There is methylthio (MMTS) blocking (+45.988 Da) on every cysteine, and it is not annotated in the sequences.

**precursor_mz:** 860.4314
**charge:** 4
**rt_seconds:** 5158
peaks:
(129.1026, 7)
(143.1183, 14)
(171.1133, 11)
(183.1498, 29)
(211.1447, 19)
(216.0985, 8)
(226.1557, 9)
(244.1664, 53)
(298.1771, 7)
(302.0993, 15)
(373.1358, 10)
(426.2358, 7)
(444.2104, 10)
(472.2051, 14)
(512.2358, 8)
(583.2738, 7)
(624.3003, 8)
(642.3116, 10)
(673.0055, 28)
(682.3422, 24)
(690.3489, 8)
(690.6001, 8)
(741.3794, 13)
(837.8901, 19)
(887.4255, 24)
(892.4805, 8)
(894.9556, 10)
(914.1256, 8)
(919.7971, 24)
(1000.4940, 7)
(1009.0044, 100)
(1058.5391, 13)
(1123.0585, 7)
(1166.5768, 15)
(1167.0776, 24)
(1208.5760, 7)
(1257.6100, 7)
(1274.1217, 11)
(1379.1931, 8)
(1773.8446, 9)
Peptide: VAN[+0.9840]GEPLPLSQSEVPMSGHAFEARIYAENVPK
Probability: 0.85
Close rivals: something else (confidence 0.15)
Modifications: deamidation on N3
Elemental formula: C152H236N40O49S
Theoretical neutral mass: 3437.6926 Da
Mass error: +1.1 ppm
Matched intensity: 80%
Measured neutral mass: 3437.696 Da
Stretches of unproven order: V1-A2, N3-E5, P6-L7, P8-L9, S10-Q11, P15-M16, S17-V30, P31-K32
Assignments: 244.1664 [y2]; 894.9556 [y16^2]; 1009.0044 [y18^2]; 673.0055 [y18^3]; 1058.5391 [y19^2]; 1123.0585 [y20^2]; 1166.5768 [y21^2]; 1274.1217 [y23^2]; 1379.1931 [y25^2]; 919.7971 [y25^3]; 171.1133 [b2]; 472.2051 [b5]; 682.3422 [b7]; 892.4805 [b9]; 129.1026 [y1-H2O]; 226.1557 [y2-H2O]; 1000.4940 [y18-NH3^2]; 143.1183 [a2]; 444.2104 [a5]; 183.1498 [internal PL-CO]; 211.1447 [internal PL]; 216.0985 [internal SQ]; 298.1771 [internal PLS]; 302.0993 [internal N[+0.9840]GE]; 373.1358 [internal AN[+0.9840]GE]; 426.2358 [internal PLSQ]; 642.3116 [internal PLSQSE]; 1167.0776 [y21^2+i]

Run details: The sample derives from Arabidopsis thaliana. Seedlings in ½ MS or nitrogen-free ½ MS overnight, 50 µM biotin 1 h; streptavidin pull-down, on-bead trypsin digestion; nanoLC C18 120 min gradient, Orbitrap Exploris 480 DDA with FAIMS (CV −45/−60/−75 V). Digest: trypsin. Mass spectrometer Orbitrap Exploris 480, fragmentation HCD.